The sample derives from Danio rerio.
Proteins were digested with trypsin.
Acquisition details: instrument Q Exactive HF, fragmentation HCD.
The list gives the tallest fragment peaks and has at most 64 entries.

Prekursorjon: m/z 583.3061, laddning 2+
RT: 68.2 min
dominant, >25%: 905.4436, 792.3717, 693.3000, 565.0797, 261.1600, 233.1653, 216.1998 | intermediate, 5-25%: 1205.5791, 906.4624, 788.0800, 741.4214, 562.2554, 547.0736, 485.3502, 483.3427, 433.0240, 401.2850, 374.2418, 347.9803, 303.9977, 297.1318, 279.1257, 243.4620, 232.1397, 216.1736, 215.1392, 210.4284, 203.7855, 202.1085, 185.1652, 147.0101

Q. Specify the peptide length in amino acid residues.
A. Number of residues: 10.

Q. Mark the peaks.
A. {"232.1397": "y2", "562.2554": "y5", "693.3000": "y6", "792.3717": "y7", "905.4436": "y8", "261.1600": "b2", "374.2418": "b3", "233.1653": "a2"}

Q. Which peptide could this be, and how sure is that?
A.
  FLIVMQSDGR [0.99]